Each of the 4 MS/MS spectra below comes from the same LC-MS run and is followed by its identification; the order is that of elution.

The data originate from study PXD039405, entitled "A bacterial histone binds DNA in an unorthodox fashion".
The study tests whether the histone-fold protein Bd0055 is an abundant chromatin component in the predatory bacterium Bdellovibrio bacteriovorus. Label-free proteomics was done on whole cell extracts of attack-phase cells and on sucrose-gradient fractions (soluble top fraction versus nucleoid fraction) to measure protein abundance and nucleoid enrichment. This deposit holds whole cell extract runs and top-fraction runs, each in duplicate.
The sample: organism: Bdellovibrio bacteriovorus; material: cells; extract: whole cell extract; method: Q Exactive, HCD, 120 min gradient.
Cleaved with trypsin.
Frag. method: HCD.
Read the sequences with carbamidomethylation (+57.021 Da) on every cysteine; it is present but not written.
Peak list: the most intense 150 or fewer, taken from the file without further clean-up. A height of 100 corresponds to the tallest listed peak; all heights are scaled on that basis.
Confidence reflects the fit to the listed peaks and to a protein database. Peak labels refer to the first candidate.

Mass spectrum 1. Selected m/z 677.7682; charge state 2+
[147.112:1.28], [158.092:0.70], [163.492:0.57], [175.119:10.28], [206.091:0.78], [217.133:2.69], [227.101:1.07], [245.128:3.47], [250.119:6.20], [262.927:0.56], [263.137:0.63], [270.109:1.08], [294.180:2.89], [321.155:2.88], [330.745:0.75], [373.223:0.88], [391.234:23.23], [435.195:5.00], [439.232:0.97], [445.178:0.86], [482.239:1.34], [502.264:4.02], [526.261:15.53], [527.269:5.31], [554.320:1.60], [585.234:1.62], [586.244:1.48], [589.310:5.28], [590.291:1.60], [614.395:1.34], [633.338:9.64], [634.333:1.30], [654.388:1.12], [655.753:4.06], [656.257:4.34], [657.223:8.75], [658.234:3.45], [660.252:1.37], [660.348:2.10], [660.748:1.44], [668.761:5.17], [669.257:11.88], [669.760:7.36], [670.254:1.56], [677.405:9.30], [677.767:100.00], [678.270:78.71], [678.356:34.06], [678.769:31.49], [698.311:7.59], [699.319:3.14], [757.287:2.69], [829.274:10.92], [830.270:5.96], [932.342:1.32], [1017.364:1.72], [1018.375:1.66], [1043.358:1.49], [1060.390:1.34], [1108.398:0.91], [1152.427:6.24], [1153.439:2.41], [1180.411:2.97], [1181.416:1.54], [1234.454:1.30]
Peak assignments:
y(1): 175.12
y(3): 439.23
y(4): 526.26
y(6): 698.31
b(5): 657.22
b(7): 829.27
b(9): 1017.36
b(10): 1180.41
y(1)-NH3: 158.09
y(2)-NH3: 321.16
y(8)-NH3: 932.34
y(9)-NH3: 1060.39
a(2): 250.12
a(10): 1152.43
prec-H2O 2+: 668.76
prec-NH3 2+: 669.26
prec 2+: 677.77
y(4) isotope: 527.27
prec-NH3 2+ isotope: 669.76
prec 2+ isotope: 678.27
prec 2+ 2nd isotope: 678.77
y(6) isotope: 699.32
b(7) isotope: 830.27
b(9) isotope: 1018.38
a(10) isotope: 1153.44
b(10) isotope: 1181.42
Suggested sequence: NYQNDGDSTYR, carrying a sodium ion in place of a proton (+21.982 Da) at an undetermined site
Assignment confidence: 90%
Not ruled out: none found
Protein match: succinate dehydrogenase (sdhA, A0A150WD54)
Species: Bdellovibrio bacteriovorus

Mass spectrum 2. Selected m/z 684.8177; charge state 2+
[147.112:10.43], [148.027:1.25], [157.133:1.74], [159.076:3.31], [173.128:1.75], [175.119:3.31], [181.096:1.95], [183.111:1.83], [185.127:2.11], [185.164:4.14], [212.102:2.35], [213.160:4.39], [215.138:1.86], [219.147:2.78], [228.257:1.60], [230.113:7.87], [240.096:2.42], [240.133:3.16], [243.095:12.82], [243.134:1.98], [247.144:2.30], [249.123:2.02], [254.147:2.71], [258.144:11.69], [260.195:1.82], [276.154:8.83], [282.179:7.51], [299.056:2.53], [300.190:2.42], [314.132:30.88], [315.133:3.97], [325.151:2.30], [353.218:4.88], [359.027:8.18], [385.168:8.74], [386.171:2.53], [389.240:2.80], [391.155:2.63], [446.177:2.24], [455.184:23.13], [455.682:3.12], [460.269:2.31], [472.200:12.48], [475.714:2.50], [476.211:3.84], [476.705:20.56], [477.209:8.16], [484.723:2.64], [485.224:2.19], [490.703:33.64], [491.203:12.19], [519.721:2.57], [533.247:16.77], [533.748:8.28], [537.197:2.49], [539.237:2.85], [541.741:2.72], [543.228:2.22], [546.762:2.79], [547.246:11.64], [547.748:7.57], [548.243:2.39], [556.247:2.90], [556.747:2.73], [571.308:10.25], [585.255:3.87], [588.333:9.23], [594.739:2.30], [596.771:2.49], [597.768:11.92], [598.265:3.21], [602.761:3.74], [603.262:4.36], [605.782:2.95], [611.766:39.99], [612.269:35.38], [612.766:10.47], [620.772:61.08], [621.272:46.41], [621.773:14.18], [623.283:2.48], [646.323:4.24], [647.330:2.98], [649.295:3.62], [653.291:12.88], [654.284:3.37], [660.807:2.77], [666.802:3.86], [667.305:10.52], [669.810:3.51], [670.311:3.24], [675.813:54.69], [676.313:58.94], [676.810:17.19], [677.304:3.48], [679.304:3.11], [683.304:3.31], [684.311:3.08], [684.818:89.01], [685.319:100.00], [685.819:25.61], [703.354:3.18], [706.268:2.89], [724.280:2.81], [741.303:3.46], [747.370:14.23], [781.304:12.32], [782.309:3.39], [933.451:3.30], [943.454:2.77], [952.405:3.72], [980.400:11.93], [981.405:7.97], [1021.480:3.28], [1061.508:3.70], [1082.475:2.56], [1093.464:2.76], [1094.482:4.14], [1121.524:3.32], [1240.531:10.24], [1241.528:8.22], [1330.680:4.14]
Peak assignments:
y(1): 147.11
y(2): 276.15
y(3): 389.24
y(4): 460.27
y(5): 588.33
y(6): 741.30
y(8) 2+: 484.72
y(10) 2+: 605.78
y(11) 2+: 649.30
b(2): 159.08
b(7): 781.30
b(9): 980.40
b(10): 1093.46
y(2)-H2O: 258.14
y(5)-NH3: 571.31
y(6)-NH3: 724.28
y(8)-H2O 2+: 475.71
y(8)-NH3 2+: 476.21
y(10)-H2O 2+: 596.77
b(3)-H2O: 254.15
a(9): 952.41
prec-H2O 2+: 675.81
prec-NH3 2+: 676.31
prec 2+: 684.82
y(8) 2+ isotope: 485.22
prec-NH3 2+ isotope: 676.81
prec 2+ isotope: 685.32
prec 2+ 2nd isotope: 685.82
b(7) isotope: 782.31
b(9) isotope: 981.41
Suggested sequence: ASLEQVDQAIEK plus a calcium ion in place of two protons (+37.947 Da), site not determined
Assignment confidence: 90%
Not ruled out: none found

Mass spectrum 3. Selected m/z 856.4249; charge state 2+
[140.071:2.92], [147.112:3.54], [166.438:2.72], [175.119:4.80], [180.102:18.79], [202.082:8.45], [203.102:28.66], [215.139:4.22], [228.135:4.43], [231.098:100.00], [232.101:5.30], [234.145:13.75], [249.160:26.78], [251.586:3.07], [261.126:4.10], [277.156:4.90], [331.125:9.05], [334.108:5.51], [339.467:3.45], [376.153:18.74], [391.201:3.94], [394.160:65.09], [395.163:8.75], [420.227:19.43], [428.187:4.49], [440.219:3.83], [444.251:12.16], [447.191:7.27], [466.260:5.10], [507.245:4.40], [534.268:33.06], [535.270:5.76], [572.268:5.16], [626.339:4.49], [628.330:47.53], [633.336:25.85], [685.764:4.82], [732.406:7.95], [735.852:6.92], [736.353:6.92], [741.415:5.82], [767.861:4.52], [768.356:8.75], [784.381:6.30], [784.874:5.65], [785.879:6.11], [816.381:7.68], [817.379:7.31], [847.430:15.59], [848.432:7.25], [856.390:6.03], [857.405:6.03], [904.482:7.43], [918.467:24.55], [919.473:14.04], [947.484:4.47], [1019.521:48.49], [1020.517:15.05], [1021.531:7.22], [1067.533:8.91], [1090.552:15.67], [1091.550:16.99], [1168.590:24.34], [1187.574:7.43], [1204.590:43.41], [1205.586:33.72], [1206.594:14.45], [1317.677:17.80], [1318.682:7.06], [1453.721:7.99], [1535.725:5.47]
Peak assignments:
y(1): 147.11
y(2): 234.15
y(3): 420.23
y(4): 534.27
y(5): 633.34
y(6): 732.41
y(7): 847.43
y(8): 918.47
y(9): 1019.52
y(10): 1090.55
y(11): 1204.59
y(12): 1317.68
b(2): 231.10
b(3): 394.16
b(4): 507.25
y(11)-NH3: 1187.57
b(3)-H2O: 376.15
a(2): 203.10
internal IN: 228.14
internal YI-CO: 249.16
internal YI: 277.16
b(2) isotope: 232.10
b(3) isotope: 395.16
y(4) isotope: 535.27
y(7) isotope: 848.43
y(8) isotope: 919.47
y(9) isotope: 1020.52
y(10) isotope: 1091.55
y(11) isotope: 1205.59
y(11) 2nd isotope: 1206.59
y(12) isotope: 1318.68
Suggested sequence: TEYINATADVVNWSK selected as M+1
Assignment confidence: 99%
Not ruled out: none found
Theoretical neutral mass: 1709.8261 Da
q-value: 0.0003
Protein match: Lytic murein transglycosylase (B9G79_12350, A0A1Z3NA02)
Species: Bdellovibrio bacteriovorus

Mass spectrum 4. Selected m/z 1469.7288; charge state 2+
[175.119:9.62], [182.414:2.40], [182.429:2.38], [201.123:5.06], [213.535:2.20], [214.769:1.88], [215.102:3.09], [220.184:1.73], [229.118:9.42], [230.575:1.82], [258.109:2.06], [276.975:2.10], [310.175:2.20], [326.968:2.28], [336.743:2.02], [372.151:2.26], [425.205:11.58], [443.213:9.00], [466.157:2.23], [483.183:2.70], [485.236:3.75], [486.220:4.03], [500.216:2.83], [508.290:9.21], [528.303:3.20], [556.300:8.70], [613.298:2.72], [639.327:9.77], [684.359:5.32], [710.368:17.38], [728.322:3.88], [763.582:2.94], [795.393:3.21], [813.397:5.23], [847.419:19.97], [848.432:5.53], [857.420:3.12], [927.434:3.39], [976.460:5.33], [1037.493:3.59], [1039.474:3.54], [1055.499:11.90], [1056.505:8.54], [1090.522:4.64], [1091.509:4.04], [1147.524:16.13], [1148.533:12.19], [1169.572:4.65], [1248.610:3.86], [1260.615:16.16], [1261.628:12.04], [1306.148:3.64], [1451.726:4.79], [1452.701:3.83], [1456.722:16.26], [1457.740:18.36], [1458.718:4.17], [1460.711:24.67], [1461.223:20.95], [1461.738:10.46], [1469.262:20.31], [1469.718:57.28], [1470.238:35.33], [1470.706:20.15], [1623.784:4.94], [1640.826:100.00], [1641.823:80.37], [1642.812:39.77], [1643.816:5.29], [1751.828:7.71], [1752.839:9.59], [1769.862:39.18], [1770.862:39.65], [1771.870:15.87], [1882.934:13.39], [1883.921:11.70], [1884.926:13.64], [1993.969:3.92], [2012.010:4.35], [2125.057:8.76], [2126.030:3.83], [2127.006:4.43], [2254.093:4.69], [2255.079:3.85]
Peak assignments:
y(1): 175.12
y(4): 508.29
y(5): 639.33
y(6): 710.37
y(7): 847.42
y(8): 976.46
y(9): 1090.52
y(10): 1147.52
y(11): 1260.62
y(13): 1456.72
y(15): 1640.83
y(16): 1769.86
y(17): 1882.93
y(19): 2125.06
y(20): 2254.09
b(2): 229.12
b(4): 443.21
b(5): 556.30
b(6): 684.36
b(7): 813.40
b(8): 927.43
b(9): 1055.50
y(15)-NH3: 1623.78
y(16)-H2O: 1751.83
y(16)-NH3: 1752.84
y(18)-NH3: 1993.97
b(3)-H2O: 310.18
b(4)-H2O: 425.21
b(7)-H2O: 795.39
b(9)-H2O: 1037.49
a(2): 201.12
a(5): 528.30
prec-NH3 2+: 1460.71
internal VD: 215.10
internal QE: 258.11
internal QEN: 372.15
internal LQEN: 485.24
internal DLQE: 486.22
b(9) isotope: 1056.51
y(10) isotope: 1148.53
y(11) isotope: 1261.63
prec-NH3 2+ isotope: 1461.22
y(15) isotope: 1641.82
y(15) 2nd isotope: 1642.81
y(15) 3rd isotope: 1643.82
y(16) isotope: 1770.86
y(16) 2nd isotope: 1771.87
y(20) isotope: 2255.08
Suggested sequence: EVVDLQENQIEPSPVLGNEHAMSFVR selected as M+1
Assignment confidence: 99%
Not ruled out: none found
Theoretical neutral mass: 2936.4338 Da
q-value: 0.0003
Protein match: Response regulator (B9G79_02140, A0A1Z3N4Y8)
Species: Bdellovibrio bacteriovorus